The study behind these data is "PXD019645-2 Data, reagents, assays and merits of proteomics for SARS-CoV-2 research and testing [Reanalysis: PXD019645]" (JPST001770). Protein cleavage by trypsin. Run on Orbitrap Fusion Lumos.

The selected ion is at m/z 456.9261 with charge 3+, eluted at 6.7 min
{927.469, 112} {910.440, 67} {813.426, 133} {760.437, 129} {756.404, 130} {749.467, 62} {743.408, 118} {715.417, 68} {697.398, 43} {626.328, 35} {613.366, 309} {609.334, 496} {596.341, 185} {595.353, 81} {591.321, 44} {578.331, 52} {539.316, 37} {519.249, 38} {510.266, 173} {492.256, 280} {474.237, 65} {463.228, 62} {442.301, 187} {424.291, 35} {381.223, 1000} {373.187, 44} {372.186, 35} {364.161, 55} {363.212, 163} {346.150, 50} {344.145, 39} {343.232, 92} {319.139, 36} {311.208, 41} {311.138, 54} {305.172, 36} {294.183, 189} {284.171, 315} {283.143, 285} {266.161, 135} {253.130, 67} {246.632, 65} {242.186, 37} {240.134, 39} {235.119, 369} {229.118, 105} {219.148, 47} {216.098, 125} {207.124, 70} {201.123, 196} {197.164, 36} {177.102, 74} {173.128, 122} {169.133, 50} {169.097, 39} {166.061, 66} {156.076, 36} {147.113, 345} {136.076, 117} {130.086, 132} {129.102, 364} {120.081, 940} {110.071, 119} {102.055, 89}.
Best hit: KLTVNGFVEPHK (very high)
Modified residues: none; Calculated mass: 1367.7561 Da; Precursor mass error: +0.2 ppm; Backbone bonds with an ion: 10 of 11; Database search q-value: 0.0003; Precursor neutral mass: 1367.756 Da
Annotated peaks: y3 at 381.223, imm. F at 120.081, y5 at 609.334, int(PH) at 235.119, y1-H2O at 129.102, y1 at 147.113, y2 at 284.171, b6 at 613.366, y4-H2O at 492.256, int(TV) at 201.123, b4 at 442.301, b6-NH3 at 596.341, y4 at 510.266, y3-H2O at 363.212, y2-H2O at 266.161, y7 at 813.426, y1-NH3 at 130.086, y6 at 756.404, b7 at 760.437, int(TV-CO) at 173.128, imm. H at 110.071, b7-NH3 at 743.408, y8 at 927.469, int(VE) at 229.118, b3 at 343.232, imm. E at 102.055, b6-H2O at 595.353, int(PH-CO) at 207.124, y8-NH3 at 910.440, y4-H2O++ at 246.632, int(VEPH) at 463.228, int(EPH) at 364.161, int(EPH-H2O) at 346.150, y5-H2O at 591.321, b5-NH3 at 539.316, b2 at 242.186, y5++ at 305.172, int(NGF) at 319.139, b4-H2O at 424.291, int(TVNG) at 372.186